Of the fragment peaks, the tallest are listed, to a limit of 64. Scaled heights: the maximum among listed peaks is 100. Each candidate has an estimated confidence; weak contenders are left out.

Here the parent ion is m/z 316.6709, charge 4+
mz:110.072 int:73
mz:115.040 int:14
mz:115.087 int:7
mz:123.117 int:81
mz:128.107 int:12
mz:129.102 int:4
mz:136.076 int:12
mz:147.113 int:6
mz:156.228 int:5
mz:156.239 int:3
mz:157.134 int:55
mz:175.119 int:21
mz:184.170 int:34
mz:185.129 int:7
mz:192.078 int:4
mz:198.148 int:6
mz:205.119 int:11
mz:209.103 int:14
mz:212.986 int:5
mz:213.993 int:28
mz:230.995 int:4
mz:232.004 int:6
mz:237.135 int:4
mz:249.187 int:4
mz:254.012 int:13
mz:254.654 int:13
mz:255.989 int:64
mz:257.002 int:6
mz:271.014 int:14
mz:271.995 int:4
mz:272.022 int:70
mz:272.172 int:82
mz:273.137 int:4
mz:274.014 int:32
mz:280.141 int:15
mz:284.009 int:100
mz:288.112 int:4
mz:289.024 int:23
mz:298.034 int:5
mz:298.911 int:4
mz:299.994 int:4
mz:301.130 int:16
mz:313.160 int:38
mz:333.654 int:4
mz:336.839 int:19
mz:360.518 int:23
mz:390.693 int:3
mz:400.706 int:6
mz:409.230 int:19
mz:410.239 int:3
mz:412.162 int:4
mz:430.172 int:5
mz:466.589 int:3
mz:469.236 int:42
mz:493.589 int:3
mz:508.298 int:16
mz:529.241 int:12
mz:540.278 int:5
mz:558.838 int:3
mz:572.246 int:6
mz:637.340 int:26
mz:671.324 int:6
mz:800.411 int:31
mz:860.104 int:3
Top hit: AIAAHYEVHPR 99%
Chemical formula: C57H86N18O15 | Calculated mass: 1262.6520 Da | Precursor error: +2.0 ppm | Share of listed intensity explained: 49% | Bonds covered: 10 of 10 | Neutral mass: 1262.654 Da | Order not fixed by the main ion series: none
Peak labels:
mz:110.072 int:73 imm(H)
mz:115.040 int:14 ?
mz:115.087 int:7 ?
mz:123.117 int:81 ?
mz:128.107 int:12 ?
mz:129.102 int:4 ?
mz:136.076 int:12 imm(Y)
mz:147.113 int:6 ?
mz:156.228 int:5 ?
mz:156.239 int:3 ?
mz:157.134 int:55 a2
mz:175.119 int:21 y1
mz:184.170 int:34 ?
mz:185.129 int:7 b2
mz:192.078 int:4 ?
mz:198.148 int:6 ?
mz:205.119 int:11 y3^2
mz:209.103 int:14 AH internal
mz:212.986 int:5 ?
mz:213.993 int:28 ?
mz:230.995 int:4 ?
mz:232.004 int:6 ?
mz:237.135 int:4 VH internal
mz:249.187 int:4 ?
mz:254.012 int:13 ?
mz:254.654 int:13 y4^2
mz:255.989 int:64 ?
mz:257.002 int:6 ?
mz:271.014 int:14 ?
mz:271.995 int:4 ?
mz:272.022 int:70 ?
mz:272.172 int:82 y2
mz:273.137 int:4 HY-CO internal
mz:274.014 int:32 ?
mz:280.141 int:15 AAH internal
mz:284.009 int:100 ?
mz:288.112 int:4 ?
mz:289.024 int:23 ?
mz:298.034 int:5 ?
mz:298.911 int:4 y10^4
mz:299.994 int:4 ?
mz:301.130 int:16 HY internal
mz:313.160 int:38 y7^3
mz:333.654 int:4 ?
mz:336.839 int:19 y8^3
mz:360.518 int:23 y9^3
mz:390.693 int:3 ?
mz:400.706 int:6 y6^2
mz:409.230 int:19 y3
mz:410.239 int:3 ?
mz:412.162 int:4 HYE-H2O internal
mz:430.172 int:5 HYE internal
mz:466.589 int:3 ?
mz:469.236 int:42 y7^2
mz:493.589 int:3 ?
mz:508.298 int:16 y4
mz:529.241 int:12 HYEV internal
mz:540.278 int:5 y9^2
mz:558.838 int:3 ?
mz:572.246 int:6 ?
mz:637.340 int:26 y5
mz:671.324 int:6 ?
mz:800.411 int:31 y6
mz:860.104 int:3 ?

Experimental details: Source species: Homo sapiens. The proteins were cleaved with trypsin. Tandem mass spectra were obtained by HCD.